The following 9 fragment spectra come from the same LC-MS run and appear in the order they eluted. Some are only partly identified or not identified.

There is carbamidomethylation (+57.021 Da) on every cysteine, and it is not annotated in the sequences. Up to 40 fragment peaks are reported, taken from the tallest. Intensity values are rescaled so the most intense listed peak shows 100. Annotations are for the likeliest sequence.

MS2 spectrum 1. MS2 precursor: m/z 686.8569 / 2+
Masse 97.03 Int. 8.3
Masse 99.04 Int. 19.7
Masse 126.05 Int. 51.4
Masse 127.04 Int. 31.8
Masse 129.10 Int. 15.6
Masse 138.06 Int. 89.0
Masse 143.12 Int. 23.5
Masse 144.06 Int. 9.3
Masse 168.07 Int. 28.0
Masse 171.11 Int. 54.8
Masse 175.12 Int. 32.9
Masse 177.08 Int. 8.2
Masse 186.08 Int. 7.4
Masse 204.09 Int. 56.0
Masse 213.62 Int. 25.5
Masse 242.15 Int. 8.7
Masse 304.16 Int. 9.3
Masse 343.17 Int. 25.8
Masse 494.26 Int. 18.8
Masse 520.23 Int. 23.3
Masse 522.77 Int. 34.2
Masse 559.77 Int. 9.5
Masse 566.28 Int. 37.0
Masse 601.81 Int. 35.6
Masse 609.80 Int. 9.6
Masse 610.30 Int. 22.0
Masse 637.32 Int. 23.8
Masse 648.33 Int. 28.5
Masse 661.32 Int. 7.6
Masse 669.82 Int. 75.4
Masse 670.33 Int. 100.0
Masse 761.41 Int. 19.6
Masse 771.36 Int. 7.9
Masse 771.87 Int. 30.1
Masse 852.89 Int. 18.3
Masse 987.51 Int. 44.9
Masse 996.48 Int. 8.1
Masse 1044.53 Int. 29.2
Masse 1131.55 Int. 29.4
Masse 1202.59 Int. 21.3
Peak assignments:
  175.12 y1+
  304.16 y2+
  520.23 y4+
  648.33 y5+
  761.41 y6+
  987.51 y8+
  494.26 y8++
  1044.53 y9+
  522.77 y9++
  1131.55 y10+
  566.28 y10++
  1202.59 y11+
  601.81 y11++
  637.32 y12++
  171.11 b2+
  242.15 b3+
  143.12 a2+
First choice: VAASGPELKSEER 0.99
Elemental formula: C57H97N17O22
Calculated monoisotopic mass: 1371.6994 Da
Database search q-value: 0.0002
From protein: 14-3-3 domain-containing protein (DPMN_062437, A0A9D4C8W1)
Protein positions: 31-43

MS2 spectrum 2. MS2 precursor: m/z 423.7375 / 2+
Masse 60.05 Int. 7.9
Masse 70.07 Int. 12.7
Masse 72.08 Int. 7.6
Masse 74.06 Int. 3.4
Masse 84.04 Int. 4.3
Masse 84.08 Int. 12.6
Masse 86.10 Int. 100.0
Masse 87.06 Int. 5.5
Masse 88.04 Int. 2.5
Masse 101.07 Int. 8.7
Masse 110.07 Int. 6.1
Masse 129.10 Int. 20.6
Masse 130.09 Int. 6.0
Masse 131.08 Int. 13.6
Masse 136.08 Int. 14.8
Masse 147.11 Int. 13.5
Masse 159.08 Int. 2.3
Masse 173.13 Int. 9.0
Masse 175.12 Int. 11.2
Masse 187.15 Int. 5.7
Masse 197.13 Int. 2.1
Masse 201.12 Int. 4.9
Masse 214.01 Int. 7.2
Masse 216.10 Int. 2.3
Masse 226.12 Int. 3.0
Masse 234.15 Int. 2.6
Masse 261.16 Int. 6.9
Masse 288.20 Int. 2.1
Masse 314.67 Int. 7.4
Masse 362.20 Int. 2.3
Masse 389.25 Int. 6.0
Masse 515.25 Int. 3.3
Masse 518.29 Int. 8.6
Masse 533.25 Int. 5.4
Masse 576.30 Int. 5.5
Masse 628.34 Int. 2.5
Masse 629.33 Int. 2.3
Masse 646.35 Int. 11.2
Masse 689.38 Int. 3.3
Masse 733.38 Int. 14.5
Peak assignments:
  175.12 y1+
  288.20 y2+
  389.25 y3+
  518.29 y4+
  646.35 y5+
  733.38 y6+
  201.12 b2+
  628.34 y5-H2O+
  629.33 y5-NH3+
  314.67 y5-H2O++
  173.13 a2+
  216.10 internal SQ
  60.05 imm. S
  74.06 imm. T
  84.04 imm. E-H2O
  86.10 imm. L/I
  101.07 imm. Q
First choice: LSQETIR 0.99
Elemental formula: C35H63N11O13
Calculated monoisotopic mass: 845.4607 Da
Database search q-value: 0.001
From protein: FAD-binding PCMH-type domain-containing protein (DPMN_056899, A0A9D4HU16)
Protein positions: 729-735

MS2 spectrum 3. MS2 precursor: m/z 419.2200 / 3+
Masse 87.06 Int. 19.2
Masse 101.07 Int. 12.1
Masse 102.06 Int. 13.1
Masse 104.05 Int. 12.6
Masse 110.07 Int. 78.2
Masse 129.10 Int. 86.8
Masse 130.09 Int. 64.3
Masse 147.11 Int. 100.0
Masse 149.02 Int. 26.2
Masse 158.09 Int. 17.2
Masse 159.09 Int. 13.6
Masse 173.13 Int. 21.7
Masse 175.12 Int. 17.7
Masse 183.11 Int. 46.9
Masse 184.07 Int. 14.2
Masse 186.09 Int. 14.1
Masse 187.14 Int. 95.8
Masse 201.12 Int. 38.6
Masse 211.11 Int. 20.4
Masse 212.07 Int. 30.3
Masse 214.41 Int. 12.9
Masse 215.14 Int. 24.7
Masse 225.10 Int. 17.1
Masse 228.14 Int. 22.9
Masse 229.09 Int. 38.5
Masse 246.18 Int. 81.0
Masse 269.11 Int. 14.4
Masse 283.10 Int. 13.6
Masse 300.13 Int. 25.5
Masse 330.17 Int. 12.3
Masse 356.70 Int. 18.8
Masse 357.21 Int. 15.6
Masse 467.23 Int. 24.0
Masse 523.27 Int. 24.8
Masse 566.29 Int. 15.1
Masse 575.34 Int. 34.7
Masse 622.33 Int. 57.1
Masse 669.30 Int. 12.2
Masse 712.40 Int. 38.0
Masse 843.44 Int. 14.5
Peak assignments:
  147.11 y1+
  246.18 y2+
  843.44 y7+
  228.14 b2+
  129.10 y1-H2O+
  130.09 y1-NH3+
  357.21 y3-H2O+
  211.11 b2-NH3+
  300.13 internal NNA
  87.06 imm. N
  102.06 imm. E
  104.05 imm. M
  110.07 imm. H
First choice: LNNAM(+15.99)HALEVK 0.55; alternatively LNNAMH(+15.99)ALEVK 0.35
From protein: C1q domain-containing protein (DPMN_192711, A0A9D3Y575)
Protein positions: 8-18

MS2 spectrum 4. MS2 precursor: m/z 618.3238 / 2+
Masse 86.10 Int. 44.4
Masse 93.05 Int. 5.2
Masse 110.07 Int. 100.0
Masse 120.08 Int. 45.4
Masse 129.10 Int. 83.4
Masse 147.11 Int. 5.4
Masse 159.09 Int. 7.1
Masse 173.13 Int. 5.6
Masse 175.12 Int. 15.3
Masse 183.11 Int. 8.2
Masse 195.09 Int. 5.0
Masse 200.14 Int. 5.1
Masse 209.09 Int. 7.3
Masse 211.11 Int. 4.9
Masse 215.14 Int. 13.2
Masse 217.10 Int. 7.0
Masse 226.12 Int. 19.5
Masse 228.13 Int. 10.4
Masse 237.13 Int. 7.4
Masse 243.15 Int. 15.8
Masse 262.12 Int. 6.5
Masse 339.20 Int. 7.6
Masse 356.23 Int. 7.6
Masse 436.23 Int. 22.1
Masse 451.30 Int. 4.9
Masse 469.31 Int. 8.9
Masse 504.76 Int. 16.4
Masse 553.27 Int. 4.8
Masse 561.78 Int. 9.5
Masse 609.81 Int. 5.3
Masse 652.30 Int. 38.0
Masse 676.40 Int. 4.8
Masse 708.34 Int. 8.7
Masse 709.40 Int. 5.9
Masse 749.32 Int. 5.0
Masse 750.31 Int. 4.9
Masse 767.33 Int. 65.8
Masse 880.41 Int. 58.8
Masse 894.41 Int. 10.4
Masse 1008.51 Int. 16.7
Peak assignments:
  175.12 y1+
  436.23 y3+
  652.30 y5+
  767.33 y6+
  880.41 y7+
  1008.51 y8+
  504.76 y8++
  561.78 y9++
  228.13 b2+
  356.23 b3+
  469.31 b4+
  749.32 y6-H2O+
  750.31 y6-NH3+
  553.27 y9-NH3++
  211.11 b2-NH3+
  339.20 b3-NH3+
  451.30 b4-H2O+
  200.14 a2+
  609.81 precursor-NH3++
  243.15 internal NK
  262.12 internal FN
  86.10 imm. L/I
  120.08 imm. F
First choice: INKLDTDFNR 0.99
Elemental formula: C53H86N16O18
Calculated monoisotopic mass: 1234.6306 Da
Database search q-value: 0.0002

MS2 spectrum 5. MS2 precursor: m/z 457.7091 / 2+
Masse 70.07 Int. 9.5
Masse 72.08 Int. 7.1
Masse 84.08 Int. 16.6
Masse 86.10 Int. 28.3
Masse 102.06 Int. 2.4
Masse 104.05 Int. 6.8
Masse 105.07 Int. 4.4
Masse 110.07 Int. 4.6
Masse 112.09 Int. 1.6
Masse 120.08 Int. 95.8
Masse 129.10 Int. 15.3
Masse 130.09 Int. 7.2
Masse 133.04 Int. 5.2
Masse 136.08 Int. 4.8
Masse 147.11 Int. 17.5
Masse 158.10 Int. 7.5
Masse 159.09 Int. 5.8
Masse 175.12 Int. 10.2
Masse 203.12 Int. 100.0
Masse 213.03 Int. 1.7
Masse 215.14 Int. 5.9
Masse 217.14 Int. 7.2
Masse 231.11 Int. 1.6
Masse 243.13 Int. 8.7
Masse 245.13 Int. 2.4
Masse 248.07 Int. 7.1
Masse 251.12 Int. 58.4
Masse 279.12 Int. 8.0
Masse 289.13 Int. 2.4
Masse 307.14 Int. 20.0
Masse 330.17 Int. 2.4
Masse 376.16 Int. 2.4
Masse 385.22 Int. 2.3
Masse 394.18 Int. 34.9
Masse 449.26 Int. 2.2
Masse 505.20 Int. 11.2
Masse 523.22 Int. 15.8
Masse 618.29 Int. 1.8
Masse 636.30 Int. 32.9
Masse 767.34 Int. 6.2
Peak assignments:
  147.11 y1+
  307.14 y2+
  394.18 y3+
  523.22 y4+
  636.30 y5+
  767.34 y6+
  279.12 b2+
  129.10 y1-H2O+
  130.09 y1-NH3+
  289.13 y2-H2O+
  376.16 y3-H2O+
  505.20 y4-H2O+
  618.29 y5-H2O+
  251.12 a2+
  215.14 internal LE-CO
  217.14 internal ML-CO
  243.13 internal LE
  245.13 internal ML
  248.07 internal SC
  330.17 internal LES
  84.08 imm. K-NH3
  86.10 imm. L/I
  102.06 imm. E
  104.05 imm. M
  120.08 imm. F
  133.04 imm. C(cam)
First choice: FMLESCK 0.99
Elemental formula: C39H63N9O12S2
Calculated monoisotopic mass: 913.4038 Da
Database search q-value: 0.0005

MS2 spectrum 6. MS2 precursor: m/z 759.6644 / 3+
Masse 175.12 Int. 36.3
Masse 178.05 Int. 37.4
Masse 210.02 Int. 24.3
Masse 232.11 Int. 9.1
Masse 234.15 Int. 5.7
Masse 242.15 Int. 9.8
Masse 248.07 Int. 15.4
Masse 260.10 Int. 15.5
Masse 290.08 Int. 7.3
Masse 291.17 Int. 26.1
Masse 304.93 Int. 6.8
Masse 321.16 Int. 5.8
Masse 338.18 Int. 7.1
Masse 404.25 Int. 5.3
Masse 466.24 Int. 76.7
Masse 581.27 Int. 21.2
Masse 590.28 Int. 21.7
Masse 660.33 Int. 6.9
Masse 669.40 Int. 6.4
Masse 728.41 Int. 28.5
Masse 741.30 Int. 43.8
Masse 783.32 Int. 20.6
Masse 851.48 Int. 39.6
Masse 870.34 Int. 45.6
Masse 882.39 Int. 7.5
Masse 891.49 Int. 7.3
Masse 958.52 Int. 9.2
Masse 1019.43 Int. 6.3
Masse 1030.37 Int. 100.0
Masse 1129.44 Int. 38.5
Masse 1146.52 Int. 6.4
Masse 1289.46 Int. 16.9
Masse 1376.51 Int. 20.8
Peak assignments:
  175.12 y1+
  338.18 y2+
  466.24 y4+
  581.27 y5+
  741.30 y6+
  870.34 y7+
  1030.37 y8+
  1129.44 y9+
  1289.46 y10+
  1376.51 y11+
  242.15 b2+
  669.40 b6+
  321.16 y2-NH3+
  232.11 internal CV-CO
  248.07 internal SC
  260.10 internal CV
  290.08 internal CE
First choice: LQKEGLTMSCVCECDGAYR 0.99
Elemental formula: C91H149N27O33S4
Calculated monoisotopic mass: 2275.9694 Da
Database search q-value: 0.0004
From protein: Uncharacterized protein (DPMN_031324, A0A9D4RH80)
Protein positions: 2258-2276

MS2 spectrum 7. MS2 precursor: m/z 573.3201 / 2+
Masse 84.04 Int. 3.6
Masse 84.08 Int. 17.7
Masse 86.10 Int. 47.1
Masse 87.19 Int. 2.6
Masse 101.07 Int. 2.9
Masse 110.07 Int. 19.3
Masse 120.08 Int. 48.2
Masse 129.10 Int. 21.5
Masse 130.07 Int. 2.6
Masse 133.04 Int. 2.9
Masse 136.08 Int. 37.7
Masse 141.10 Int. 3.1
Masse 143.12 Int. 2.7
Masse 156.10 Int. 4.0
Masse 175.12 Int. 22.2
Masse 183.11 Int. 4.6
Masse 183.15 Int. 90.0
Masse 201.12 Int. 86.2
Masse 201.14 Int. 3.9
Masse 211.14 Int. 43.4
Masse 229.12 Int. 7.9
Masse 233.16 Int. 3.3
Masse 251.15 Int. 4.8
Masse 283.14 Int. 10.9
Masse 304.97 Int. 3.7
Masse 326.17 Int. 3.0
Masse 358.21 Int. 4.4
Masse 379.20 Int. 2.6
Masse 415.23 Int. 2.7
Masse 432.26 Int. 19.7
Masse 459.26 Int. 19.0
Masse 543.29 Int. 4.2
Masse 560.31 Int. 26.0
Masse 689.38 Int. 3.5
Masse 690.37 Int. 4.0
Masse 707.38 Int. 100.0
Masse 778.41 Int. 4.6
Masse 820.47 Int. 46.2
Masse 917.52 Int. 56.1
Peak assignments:
  175.12 y1+
  432.26 y4+
  560.31 y5+
  707.38 y6+
  820.47 y7+
  917.52 y8+
  459.26 y8++
  229.12 b2+
  326.17 b3+
  415.23 y4-NH3+
  543.29 y5-NH3+
  689.38 y6-H2O+
  690.37 y6-NH3+
  201.12 a2+
  183.15 internal IP-CO
  211.14 internal IP
  358.21 internal PLF
  84.04 imm. Q-NH3
  86.10 imm. L/I
  101.07 imm. Q
  120.08 imm. F
First choice: DIPLFQGTVR 0.99
Elemental formula: C52H84N14O15
Calculated monoisotopic mass: 1144.6241 Da
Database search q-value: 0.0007

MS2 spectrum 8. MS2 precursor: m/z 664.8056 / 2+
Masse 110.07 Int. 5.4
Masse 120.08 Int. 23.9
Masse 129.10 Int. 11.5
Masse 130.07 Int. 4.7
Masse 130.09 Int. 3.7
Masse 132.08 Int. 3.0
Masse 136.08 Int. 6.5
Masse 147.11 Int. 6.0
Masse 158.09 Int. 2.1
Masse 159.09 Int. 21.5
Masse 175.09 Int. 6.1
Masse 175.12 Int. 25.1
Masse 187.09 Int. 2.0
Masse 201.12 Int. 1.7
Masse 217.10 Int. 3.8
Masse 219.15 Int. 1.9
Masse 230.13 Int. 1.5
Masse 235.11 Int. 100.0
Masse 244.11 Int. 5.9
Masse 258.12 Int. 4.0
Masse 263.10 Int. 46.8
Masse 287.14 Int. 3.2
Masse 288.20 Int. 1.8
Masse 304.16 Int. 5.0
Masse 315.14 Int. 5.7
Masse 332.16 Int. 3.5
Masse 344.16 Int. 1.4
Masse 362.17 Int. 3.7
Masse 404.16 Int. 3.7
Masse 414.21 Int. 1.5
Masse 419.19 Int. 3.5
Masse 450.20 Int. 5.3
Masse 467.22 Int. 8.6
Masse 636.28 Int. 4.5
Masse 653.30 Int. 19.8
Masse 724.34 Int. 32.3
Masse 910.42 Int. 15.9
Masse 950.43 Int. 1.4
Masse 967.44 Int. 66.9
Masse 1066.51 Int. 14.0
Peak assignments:
  175.12 y1+
  304.16 y2+
  467.22 y3+
  653.30 y4+
  724.34 y5+
  910.42 y6+
  967.44 y7+
  1066.51 y8+
  263.10 b2+
  362.17 b3+
  158.09 y1-NH3+
  287.14 y2-NH3+
  450.20 y3-NH3+
  636.28 y4-NH3+
  344.16 b3-H2O+
  235.11 a2+
  230.13 internal WA-CO
  244.11 internal GW
  258.12 internal WA
  315.14 internal GWA
  414.21 internal VGWA
  120.08 imm. F
  136.08 imm. Y
  159.09 imm. W
First choice: DFVGWAWYER 0.99
Elemental formula: C65H81N15O16
Calculated monoisotopic mass: 1327.5986 Da
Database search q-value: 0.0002
From protein: Beta-glucuronidase (DPMN_007002, A0A9D4MWH5)
Protein positions: 99-108

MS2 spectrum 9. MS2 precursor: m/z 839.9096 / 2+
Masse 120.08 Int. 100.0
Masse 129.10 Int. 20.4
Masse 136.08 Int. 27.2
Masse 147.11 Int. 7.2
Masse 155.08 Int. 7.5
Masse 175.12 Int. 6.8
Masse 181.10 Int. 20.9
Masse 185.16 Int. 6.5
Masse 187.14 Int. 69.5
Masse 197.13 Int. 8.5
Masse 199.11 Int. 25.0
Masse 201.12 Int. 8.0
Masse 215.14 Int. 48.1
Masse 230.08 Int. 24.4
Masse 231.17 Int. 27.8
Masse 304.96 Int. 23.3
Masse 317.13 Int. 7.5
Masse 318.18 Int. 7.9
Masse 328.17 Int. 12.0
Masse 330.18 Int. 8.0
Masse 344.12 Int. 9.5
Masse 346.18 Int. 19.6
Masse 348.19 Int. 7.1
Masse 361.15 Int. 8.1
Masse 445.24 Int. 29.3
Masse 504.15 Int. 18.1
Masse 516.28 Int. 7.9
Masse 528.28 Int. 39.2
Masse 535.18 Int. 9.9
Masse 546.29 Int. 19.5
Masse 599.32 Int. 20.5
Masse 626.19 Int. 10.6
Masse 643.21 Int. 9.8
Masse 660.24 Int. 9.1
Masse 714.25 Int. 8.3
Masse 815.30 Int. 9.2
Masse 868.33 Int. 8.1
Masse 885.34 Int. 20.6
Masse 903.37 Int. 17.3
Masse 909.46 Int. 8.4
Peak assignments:
  231.17 y2+
  230.08 b2+
  344.12 b3+
  504.15 b4+
  660.24 b6+
  903.37 b9+
  643.21 b6-NH3+
  714.25 b7-NH3+
  815.30 b8-NH3+
  885.34 b9-H2O+
  317.13 internal CGV
  328.17 internal PTF-H2O
  330.18 internal TFV-H2O
  346.18 internal PTF
  348.19 internal TFV
  445.24 internal PTFV
  546.29 internal PTFVT
  120.08 imm. F
First choice: DNNCGVATAPTFVTLV 0.90
Elemental formula: C72H115N19O25S
Calculated monoisotopic mass: 1677.8032 Da
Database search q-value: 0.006
From protein: Counting factor associated protein D (DPMN_137614, A0A9D4JHU1)
Protein positions: 538-553

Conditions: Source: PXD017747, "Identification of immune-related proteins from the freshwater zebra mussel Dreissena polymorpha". Organism(s): Dreissena polymorpha. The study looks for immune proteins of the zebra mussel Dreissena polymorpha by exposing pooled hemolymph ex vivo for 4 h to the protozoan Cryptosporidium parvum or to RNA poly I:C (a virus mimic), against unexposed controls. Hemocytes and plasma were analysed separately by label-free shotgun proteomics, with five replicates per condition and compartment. Proteolytic enzyme: trypsin. Spectra were acquired on Q Exactive HF.